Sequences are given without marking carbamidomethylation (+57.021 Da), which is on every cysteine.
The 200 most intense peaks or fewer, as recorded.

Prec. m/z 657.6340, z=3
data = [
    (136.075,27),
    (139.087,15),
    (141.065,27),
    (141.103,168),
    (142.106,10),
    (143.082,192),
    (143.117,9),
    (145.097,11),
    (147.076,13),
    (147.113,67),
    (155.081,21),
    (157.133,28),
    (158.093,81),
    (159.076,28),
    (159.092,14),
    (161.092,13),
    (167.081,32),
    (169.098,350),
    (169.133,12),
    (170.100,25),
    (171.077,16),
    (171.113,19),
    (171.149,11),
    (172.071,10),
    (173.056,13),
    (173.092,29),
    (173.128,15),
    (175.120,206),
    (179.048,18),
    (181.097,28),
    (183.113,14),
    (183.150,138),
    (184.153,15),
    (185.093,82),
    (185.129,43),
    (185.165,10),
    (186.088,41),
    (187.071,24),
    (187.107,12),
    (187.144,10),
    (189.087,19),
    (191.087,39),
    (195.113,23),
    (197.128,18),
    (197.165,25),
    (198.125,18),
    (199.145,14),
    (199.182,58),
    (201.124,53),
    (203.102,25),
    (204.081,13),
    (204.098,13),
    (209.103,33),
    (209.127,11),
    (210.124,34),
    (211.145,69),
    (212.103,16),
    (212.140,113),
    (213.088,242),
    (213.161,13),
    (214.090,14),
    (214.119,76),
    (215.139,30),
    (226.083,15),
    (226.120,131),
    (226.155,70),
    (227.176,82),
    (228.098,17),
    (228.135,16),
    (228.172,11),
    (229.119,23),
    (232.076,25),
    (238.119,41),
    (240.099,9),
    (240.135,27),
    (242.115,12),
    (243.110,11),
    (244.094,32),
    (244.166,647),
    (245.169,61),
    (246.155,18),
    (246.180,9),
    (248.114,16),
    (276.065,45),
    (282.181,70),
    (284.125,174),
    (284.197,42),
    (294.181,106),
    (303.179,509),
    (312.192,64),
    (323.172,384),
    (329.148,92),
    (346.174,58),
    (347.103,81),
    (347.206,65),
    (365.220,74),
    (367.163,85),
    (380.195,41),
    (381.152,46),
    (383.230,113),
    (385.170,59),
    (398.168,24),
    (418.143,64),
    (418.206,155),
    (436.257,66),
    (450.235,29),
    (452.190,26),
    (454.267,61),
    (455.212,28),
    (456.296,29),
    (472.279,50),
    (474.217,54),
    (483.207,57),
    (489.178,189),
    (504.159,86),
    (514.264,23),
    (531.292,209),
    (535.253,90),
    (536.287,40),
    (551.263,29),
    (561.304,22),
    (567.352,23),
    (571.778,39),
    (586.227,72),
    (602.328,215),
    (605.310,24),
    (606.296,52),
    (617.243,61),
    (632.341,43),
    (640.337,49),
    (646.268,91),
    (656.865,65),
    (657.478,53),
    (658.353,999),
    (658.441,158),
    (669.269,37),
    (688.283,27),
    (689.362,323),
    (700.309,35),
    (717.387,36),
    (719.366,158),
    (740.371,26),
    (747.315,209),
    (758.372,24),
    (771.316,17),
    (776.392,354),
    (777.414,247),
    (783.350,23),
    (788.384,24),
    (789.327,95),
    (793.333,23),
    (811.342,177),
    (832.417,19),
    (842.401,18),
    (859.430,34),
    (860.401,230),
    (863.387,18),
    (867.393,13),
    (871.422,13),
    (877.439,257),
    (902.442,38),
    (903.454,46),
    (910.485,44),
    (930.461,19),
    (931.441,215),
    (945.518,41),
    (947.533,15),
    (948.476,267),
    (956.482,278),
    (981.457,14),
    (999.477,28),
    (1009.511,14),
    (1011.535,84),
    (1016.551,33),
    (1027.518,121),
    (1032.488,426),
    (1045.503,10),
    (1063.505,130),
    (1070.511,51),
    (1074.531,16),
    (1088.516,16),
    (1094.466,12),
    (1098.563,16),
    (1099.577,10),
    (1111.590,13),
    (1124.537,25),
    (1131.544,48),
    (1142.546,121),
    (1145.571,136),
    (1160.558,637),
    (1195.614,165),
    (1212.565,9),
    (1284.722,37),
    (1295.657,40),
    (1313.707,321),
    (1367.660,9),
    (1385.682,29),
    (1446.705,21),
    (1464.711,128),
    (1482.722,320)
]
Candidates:
  AAADCPPQPDATSSALDGAR - almost certain
PTMs: only the fixed ones
Theoretical neutral mass: 1969.8800 Da
Mass error: +0.1 ppm
Cleavages seen: 17 of 19
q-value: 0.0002
Measured neutral mass: 1969.880 Da
Peak annotations: 175.120: y(1) +R, 246.155: y(2) +A, 303.179: y(3) +G, 418.206: y(4) +D, 531.292: y(5) +L, 602.328: y(6) +A, 689.362: y(7) +S, 776.392: y(8) +S, 877.439: y(9) +T, 948.476: y(10) +A, 1063.505: y(11) +D, 1160.558: y(12) +P, 1385.682: y(14) +PQ, 1482.722: y(15) +P, 143.082: b(2) +AA, 214.119: b(3) +A, 329.148: b(4) +D, 489.178: b(5) +C, 586.227: b(6) +P, 811.342: b(8) +PQ, 1094.466: b(11) +PDA, 158.093: y(1)-NH3, 514.264: y(5)-NH3, 859.430: y(9)-H2O, 930.461: y(10)-H2O, 1045.503: y(11)-H2O, 1142.546: y(12)-H2O, 571.778: y(12)-H2O^2, 1367.660: y(14)-H2O, 1464.711: y(15)-H2O, 793.333: b(8)-H2O, 783.350: a(8), 141.065: internal SA-H2O, 145.097: internal AT-CO, 155.081: internal AT-H2O, 157.133: internal AL-CO, 159.076: internal SA, 161.092: internal TS-CO, 171.077: internal TS-H2O, 173.056: internal DG, 173.092: internal AT, 185.093: internal PD-CO, 185.129: internal AL, 187.071: internal AD, 189.087: internal TS, 195.113: internal PP, 198.125: internal PQ-CO, 201.124: internal LD-CO, 213.088: internal PD, 226.120: internal PQ, 229.119: internal LD, 244.094: internal DGA, 276.065: internal DC, 284.125: internal PDA, 323.172: internal PPQ, 347.103: internal ADC, 385.170: internal PDAT, 418.143: internal AADC, 483.207: internal CPPQ, 535.253: internal PPQPD, 214.090: internal PD M+1

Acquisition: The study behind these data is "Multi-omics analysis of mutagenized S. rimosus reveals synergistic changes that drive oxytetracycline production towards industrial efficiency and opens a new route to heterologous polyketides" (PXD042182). The origin of the sample is Streptomyces rimosus subsp. rimosus. Experimental condition: material: cells. Proteins were subjected to digestion with trypsin. Instrument: Q Exactive HF. Fragment peaks have been charge-reduced to 1+ wherever their charge could be determined.